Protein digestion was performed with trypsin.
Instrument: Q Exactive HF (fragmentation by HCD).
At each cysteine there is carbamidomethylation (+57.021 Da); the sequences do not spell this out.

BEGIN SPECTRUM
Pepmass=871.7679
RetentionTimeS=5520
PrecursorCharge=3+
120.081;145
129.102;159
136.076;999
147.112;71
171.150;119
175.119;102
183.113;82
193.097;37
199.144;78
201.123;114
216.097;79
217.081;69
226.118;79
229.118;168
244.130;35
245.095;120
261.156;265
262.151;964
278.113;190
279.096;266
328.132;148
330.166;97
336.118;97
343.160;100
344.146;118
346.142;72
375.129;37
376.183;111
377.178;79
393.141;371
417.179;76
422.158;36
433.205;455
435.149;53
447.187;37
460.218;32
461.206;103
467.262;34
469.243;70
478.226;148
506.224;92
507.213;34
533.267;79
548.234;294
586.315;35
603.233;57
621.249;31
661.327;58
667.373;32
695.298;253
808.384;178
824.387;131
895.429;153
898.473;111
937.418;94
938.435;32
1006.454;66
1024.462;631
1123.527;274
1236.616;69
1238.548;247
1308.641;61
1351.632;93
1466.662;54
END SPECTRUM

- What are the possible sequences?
  VVNTATVEFPM[Oxidation]TALVEAYQVGN[Deamidated]SR
Conf.: 99%
Alternatives: none

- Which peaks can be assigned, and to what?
  y1 +R	175.119
y2 +S	262.151
y3 +N[Deamidated]	377.178
y5 +VG	533.267
y6 +Q	661.327
y7 +Y	824.387
y8 +A	895.429
y9 +E	1024.462
y10 +V	1123.527
y11 +L	1236.616
b2 +VV	199.144
b6	586.315
y9-H2O	1006.454
b5-H2O	467.262
b7-H2O	667.373
a2	171.150
int. TV-H2O	183.113
int. TV	201.123
int. NT	216.097
int. VE	229.118
int. PM[Oxidation]	245.095
int. PM[Oxidation]T-H2O	328.132
int. TVE	330.166
int. PM[Oxidation]T	346.142
int. PM[Oxidation]TA	417.179
imm. F	120.081
imm. Y	136.076

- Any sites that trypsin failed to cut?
  None present.

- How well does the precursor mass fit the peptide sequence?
  The m/z calculates to 871.7670, so the error is +1.0 ppm.

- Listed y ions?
  y1, y2, y3, y5, y6, y7, y8, y9, y10 and y11.